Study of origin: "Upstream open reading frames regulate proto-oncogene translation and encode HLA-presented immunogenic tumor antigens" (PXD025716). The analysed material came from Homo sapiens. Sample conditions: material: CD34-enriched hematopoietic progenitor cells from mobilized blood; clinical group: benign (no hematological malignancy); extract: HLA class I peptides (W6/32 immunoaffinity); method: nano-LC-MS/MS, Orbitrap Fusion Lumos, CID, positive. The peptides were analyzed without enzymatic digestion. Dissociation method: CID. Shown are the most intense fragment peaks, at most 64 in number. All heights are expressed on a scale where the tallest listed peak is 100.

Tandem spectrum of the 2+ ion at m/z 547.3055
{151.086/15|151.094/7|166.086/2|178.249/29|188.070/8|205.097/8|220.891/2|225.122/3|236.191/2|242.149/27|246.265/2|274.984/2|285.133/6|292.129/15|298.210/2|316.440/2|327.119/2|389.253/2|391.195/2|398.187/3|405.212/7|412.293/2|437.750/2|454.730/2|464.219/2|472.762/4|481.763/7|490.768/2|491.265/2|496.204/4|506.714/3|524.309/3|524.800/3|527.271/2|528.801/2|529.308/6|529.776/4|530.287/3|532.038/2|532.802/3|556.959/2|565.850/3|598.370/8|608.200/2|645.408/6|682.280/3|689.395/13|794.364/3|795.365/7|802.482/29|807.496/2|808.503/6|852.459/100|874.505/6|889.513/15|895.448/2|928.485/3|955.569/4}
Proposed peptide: IQYGKIVSW
Estimated confidence: 0.99
Chemical formula: C53H80N12O13
Theoretical neutral mass: 1092.5968 Da
Precursor mass error: -0.3 ppm
Backbone bonds with an ion: 6 of 8
Protein match: Peptidyl-prolyl cis-trans isomerase FKBP5 (FKBP5, Q13451)
Organism: Homo sapiens
Measured neutral mass: 1092.596 Da
Order not shown by the fragments: G4-I6
Matched peaks:
{151.086/15 = ?|151.094/7 = ?|166.086/2 = ?|178.249/29 = ?|188.070/8 = ?|205.097/8 = y_1+|220.891/2 = ?|225.122/3 = b_2-NH3+|236.191/2 = ?|242.149/27 = b_2+|246.265/2 = ?|274.984/2 = ?|285.133/6 = ?|292.129/15 = y_2+|298.210/2 = ?|316.440/2 = ?|327.119/2 = ?|389.253/2 = ?|391.195/2 = y_3+|398.187/3 = ?|405.212/7 = b_3+|412.293/2 = ?|437.750/2 = ?|454.730/2 = ?|464.219/2 = ?|472.762/4 = ?|481.763/7 = ?|490.768/2 = y_8++|491.265/2 = y_8++ iso1|496.204/4 = ?|506.714/3 = ?|524.309/3 = ?|524.800/3 = ?|527.271/2 = ?|528.801/2 = ?|529.308/6 = ?|529.776/4 = ?|530.287/3 = ?|532.038/2 = ?|532.802/3 = ?|556.959/2 = ?|565.850/3 = ?|598.370/8 = ?|608.200/2 = ?|645.408/6 = ?|682.280/3 = ?|689.395/13 = y_6+|794.364/3 = ?|795.365/7 = ?|802.482/29 = b_7+|807.496/2 = ?|808.503/6 = ?|852.459/100 = y_7+|874.505/6 = ?|889.513/15 = b_8+|895.448/2 = ?|928.485/3 = ?|955.569/4 = ?}
Probably mixed in: KAVLWQDSF, 2+, precursor 547.29. Ions: y_1+ at 166.09; b_4+ at 412.29; y_4+ at 496.20; b_5+ at 598.37; y_5+ at 682.28; y_6+ at 795.37; b_8+ at 928.49